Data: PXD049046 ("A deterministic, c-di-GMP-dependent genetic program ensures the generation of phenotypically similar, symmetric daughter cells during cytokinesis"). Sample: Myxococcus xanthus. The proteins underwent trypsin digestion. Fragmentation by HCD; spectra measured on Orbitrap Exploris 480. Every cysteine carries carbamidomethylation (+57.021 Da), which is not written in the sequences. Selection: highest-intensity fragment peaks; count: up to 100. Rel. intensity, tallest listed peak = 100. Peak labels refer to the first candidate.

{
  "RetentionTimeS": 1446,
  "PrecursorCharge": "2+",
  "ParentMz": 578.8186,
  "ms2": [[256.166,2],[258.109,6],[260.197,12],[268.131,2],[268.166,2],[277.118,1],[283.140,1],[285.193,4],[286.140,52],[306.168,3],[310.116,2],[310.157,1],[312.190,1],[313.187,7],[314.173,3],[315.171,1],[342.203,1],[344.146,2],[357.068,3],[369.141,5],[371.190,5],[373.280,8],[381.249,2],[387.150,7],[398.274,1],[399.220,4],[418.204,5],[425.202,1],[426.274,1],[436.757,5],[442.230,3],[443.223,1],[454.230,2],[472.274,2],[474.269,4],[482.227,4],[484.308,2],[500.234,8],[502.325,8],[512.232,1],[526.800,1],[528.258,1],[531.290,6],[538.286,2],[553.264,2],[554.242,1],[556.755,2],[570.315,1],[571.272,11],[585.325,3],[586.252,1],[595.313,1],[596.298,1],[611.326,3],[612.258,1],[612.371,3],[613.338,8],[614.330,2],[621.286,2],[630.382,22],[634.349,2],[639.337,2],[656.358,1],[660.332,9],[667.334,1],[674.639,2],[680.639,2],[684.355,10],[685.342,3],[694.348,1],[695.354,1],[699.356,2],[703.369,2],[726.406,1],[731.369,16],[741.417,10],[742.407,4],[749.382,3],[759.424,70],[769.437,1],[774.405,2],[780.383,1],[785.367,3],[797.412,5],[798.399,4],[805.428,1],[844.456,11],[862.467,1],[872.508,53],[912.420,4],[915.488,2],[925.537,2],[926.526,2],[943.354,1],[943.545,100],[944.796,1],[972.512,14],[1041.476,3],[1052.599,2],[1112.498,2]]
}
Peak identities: y7 731.369 | y10 972.512 | y8 844.456 | y6 660.332 | b4 313.187 | y5 531.290 | y4 418.204 | a4 285.193 | y9 915.488 | a5 398.274 | b5 426.274 | parent-NH3^2 570.315
Sequence: ALGALAELGDAR
Estimated probability: 90%
PTMs: none | Calculated mass: 1155.6248 Da | Mass error: -1.8 ppm | Measured neutral mass: 1155.623 Da | Order taken from the database: A1-L2, G9-R12
Probable co-eluting peptide: DVALEQEILK (2+), giving y2 260.197 | b3 286.140 | y3 373.280 | y4 502.325 | y5 630.382 | y6 759.424 | b7 785.367 | y7 872.508 | y8 943.545